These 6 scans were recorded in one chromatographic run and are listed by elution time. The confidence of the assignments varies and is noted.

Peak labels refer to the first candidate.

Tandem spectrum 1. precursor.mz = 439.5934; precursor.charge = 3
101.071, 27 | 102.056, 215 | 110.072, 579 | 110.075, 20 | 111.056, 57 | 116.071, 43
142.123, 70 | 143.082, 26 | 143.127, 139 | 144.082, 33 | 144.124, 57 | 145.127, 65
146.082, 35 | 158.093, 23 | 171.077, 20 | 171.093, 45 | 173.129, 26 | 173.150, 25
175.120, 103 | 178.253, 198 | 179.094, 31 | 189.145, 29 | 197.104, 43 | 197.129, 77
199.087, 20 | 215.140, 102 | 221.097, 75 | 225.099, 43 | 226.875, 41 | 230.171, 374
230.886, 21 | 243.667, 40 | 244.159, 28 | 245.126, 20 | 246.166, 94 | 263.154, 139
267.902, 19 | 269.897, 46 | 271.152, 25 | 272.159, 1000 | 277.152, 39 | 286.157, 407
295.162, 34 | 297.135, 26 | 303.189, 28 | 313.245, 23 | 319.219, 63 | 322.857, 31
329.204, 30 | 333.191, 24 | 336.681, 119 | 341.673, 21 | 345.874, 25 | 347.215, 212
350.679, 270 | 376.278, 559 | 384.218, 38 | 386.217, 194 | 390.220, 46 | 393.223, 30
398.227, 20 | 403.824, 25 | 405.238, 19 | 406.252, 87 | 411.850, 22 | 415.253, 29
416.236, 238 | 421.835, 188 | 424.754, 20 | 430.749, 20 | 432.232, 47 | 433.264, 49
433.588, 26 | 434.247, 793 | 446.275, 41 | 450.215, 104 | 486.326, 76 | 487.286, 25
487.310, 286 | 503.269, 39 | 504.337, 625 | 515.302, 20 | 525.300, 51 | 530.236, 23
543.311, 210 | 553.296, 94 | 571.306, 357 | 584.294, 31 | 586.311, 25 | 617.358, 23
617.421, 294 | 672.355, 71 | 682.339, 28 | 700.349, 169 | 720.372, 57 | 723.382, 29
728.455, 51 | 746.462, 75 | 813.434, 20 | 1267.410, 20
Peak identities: -
Candidate: no peptide assigned

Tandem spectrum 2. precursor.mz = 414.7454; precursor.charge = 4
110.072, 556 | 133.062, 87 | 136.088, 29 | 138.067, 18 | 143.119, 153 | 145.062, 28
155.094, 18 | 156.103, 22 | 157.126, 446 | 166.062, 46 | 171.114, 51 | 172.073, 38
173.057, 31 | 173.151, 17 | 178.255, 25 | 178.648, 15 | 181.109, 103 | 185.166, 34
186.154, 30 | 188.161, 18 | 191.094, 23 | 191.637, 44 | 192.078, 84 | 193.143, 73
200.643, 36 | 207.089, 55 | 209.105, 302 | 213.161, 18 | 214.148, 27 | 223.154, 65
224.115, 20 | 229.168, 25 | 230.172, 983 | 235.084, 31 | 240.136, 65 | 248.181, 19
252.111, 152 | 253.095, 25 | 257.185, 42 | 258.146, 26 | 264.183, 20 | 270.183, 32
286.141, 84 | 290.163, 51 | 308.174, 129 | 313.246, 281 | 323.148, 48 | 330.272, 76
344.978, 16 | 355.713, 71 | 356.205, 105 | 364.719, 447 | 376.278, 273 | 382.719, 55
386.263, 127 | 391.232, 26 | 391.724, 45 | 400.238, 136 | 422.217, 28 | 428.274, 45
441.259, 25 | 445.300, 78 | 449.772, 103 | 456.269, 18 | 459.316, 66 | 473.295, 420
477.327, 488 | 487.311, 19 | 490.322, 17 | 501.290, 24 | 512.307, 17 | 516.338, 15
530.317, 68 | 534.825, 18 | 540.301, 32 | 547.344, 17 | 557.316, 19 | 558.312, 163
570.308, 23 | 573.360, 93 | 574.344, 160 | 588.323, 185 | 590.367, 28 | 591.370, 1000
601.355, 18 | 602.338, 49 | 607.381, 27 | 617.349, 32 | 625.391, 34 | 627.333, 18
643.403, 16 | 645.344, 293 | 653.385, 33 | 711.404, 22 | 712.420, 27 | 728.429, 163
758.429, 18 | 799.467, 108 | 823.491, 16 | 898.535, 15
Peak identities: 376.278 is y1 +K(tmt), 477.327 is y2 +T, 591.370 is y3 +N, 728.429 is y4 +H, 364.719 is y4 2+, 799.467 is y5 +A, 400.238 is y5 2+, 898.535 is y6 +V, 449.772 is y6 2+, 534.825 is y8 2+ +GI, 473.295 is b2 +DK(tmt), 588.323 is b3 +D, 645.344 is b4 +G, 758.429 is b5 +I, 459.316 is y2-H2O, 573.360 is y3-H2O, 574.344 is y3-NH3, 711.404 is y4-NH3, 355.713 is y4-H2O 2+, 356.205 is y4-NH3 2+, 391.232 is y5-H2O 2+, 391.724 is y5-NH3 2+, 441.259 is y6-NH3 2+, 456.269 is b2-NH3, 570.308 is b3-H2O, 627.333 is b4-H2O, 445.300 is a2, 617.349 is a4, 143.119 is int. GI-CO, 145.062 is int. DG-CO, 171.114 is int. GI, 173.057 is int. DG, 181.109 is int. AH-CO, 185.166 is int. IV-CO, 209.105 is int. AH, 213.161 is int. IV, 224.115 is int. HN-CO, 252.111 is int. HN, 270.183 is int. GIV, 286.141 is int. DGI, 308.174 is int. VAH, 323.148 is int. AHN, 422.217 is int. VAHN, 530.317 is int. K(tmt)DG, 643.403 is int. K(tmt)DGI, 110.072 is immonium H, 230.172 is intact tag
Candidate: DK(tmt)DGIVAHNTK(tmt)
Match probability: 0.99
Organism: Desulfitobacterium hafniense

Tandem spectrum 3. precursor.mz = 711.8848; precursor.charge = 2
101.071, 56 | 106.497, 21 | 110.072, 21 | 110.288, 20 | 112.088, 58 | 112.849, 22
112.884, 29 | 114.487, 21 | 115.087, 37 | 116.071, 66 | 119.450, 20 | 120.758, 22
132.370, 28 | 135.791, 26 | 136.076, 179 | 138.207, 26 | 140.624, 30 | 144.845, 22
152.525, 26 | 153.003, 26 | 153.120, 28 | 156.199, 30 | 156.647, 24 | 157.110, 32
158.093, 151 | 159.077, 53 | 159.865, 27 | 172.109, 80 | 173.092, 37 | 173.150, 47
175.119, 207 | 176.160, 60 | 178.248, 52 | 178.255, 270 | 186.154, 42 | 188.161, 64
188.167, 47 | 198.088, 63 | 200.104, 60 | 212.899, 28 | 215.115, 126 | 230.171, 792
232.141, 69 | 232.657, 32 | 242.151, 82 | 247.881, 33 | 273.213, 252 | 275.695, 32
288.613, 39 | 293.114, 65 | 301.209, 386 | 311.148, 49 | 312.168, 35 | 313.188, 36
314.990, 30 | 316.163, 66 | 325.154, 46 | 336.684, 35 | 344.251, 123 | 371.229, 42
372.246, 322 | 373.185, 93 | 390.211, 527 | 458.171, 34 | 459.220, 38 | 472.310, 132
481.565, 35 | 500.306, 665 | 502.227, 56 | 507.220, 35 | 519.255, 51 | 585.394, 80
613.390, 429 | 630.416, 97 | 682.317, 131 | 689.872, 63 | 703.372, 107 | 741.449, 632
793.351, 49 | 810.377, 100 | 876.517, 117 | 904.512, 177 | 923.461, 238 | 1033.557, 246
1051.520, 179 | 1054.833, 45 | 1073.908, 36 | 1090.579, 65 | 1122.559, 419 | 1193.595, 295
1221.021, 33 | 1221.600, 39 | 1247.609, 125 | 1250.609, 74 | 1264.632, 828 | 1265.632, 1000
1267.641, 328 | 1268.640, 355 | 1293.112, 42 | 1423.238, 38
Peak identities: 175.119 is y1 +R, 232.141 is y2 +G, 390.211 is y4 +GT, 519.255 is y5 +Q(deam), 682.317 is y6 +Y, 810.377 is y7 +Q, 923.461 is y8 +L, 1051.520 is y9 +Q, 1122.559 is y10 +A, 301.209 is b1 +(tmt)-A, 372.246 is b2 +A, 500.306 is b3 +Q, 613.390 is b4 +L, 741.449 is b5 +Q, 904.512 is b6 +Y, 1033.557 is b7 +Q(deam), 1090.579 is b8 +G, 157.110 is y1-H2O, 158.093 is y1-NH3, 215.115 is y2-NH3, 316.163 is y3-NH3, 373.185 is y4-NH3, 502.227 is y5-NH3, 793.351 is y7-NH3, 273.213 is a1, 344.251 is a2, 472.310 is a3, 585.394 is a4, 876.517 is a6, 703.372 is parent-NH3 2+, 159.077 is int. GT, 172.109 is int. AQ-CO, 200.104 is int. AQ, 242.151 is int. QL, 293.114 is int. YQ(deam), 313.188 is int. AQL, 101.071 is immonium Q, 112.088 is immonium R-NH3, 136.076 is immonium Y, 230.171 is intact tag
Candidate: (tmt)-AAQLQYQ(deam)GTGR
Match probability: 0.99
Organism: Desulfitobacterium hafniense

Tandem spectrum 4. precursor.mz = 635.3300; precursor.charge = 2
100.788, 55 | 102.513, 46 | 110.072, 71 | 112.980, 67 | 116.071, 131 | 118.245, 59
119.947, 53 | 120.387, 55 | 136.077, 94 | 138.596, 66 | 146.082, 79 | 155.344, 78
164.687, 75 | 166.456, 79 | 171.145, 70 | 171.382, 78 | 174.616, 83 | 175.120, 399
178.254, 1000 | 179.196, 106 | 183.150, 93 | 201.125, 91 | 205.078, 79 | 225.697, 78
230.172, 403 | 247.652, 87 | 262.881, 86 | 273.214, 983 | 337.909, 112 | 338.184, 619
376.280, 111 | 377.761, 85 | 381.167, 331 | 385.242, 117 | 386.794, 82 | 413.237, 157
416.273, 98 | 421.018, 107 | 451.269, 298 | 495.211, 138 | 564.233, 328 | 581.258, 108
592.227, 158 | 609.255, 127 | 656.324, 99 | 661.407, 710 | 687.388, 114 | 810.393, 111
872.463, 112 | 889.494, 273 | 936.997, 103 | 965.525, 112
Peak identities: 175.120 is y1 +R, 338.184 is y2 +Y, 451.269 is y3 +I, 661.407 is y5 +PI, 889.494 is y7 +NN, 381.167 is b1 +(tmt)-C(triox), 495.211 is b2 +N, 609.255 is b3 +N, 872.463 is y7-NH3, 592.227 is b3-NH3, 581.258 is a3, 136.077 is immonium Y, 230.172 is intact tag
Candidate: (tmt)-C(triox)NNPIIYR
Match probability: 0.90
Organism: Desulfitobacterium hafniense

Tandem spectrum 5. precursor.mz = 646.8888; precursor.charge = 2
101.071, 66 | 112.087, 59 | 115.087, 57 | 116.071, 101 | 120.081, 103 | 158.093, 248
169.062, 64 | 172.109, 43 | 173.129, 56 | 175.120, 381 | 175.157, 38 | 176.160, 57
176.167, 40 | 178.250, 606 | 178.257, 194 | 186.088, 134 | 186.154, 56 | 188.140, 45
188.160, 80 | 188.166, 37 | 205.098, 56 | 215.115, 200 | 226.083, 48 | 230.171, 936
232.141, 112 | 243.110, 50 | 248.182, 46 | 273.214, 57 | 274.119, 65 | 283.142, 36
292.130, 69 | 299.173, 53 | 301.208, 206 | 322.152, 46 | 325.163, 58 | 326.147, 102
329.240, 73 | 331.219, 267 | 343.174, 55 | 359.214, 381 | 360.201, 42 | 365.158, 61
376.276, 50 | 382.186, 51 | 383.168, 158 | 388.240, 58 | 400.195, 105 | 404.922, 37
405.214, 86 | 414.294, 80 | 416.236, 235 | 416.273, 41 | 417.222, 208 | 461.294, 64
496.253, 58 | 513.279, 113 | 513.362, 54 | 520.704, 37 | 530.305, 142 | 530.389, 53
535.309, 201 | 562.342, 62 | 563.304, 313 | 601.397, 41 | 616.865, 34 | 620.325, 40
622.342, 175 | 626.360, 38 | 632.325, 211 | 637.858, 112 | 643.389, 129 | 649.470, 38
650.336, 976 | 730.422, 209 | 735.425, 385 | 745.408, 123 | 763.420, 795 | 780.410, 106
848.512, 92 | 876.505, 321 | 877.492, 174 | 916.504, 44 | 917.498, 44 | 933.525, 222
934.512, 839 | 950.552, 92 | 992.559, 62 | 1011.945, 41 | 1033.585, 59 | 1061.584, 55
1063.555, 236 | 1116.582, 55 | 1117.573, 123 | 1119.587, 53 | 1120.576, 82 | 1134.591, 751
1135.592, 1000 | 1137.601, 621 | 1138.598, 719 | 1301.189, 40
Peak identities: 376.276 is y1 +K(tmt), 562.342 is y3 +GE, 780.410 is y4 +W(diox), 992.559 is y6 +LV, 301.208 is b1 +(tmt)-A, 414.294 is b2 +L, 513.362 is b3 +V, 917.498 is b6 +W(diox)GE, 273.214 is a1, 230.171 is intact tag
Candidate: (tmt)-ALVW(diox)GEK(tmt)
Match probability: 0.35

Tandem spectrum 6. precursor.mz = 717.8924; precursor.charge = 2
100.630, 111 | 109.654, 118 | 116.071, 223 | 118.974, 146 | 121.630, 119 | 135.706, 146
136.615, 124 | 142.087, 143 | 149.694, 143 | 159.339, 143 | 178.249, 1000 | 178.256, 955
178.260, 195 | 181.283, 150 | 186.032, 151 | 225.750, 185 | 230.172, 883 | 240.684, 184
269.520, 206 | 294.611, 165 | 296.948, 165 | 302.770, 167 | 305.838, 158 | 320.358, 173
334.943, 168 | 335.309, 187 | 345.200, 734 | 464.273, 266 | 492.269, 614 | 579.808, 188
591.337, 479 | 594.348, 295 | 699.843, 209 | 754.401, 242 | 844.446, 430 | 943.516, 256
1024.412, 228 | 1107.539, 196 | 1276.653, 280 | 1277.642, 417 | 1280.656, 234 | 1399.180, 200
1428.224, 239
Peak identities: 594.348 is y2 +W(diox)K(tmt), 844.446 is y4 +YS, 943.516 is y5 +V, 345.200 is b1 +(tmt)-D, 492.269 is b2 +F, 591.337 is b3 +V, 754.401 is b4 +Y, 464.273 is a2, 230.172 is intact tag
Candidate: (tmt)-DFVYSW(diox)K(tmt)
Match probability: 0.90
Organism: Desulfitobacterium hafniense

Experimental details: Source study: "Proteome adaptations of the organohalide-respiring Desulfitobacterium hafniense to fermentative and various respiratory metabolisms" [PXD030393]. The analysed material came from Desulfitobacterium hafniense DCB-2. Recorded for this sample: strain: DCB-2; material: cells; extract: OFF-Gel peptide fraction; fraction: 08. The protein sample was treated with trypsin for digestion. Acquisition details: instrument Orbitrap Fusion Lumos, fragmentation HCD.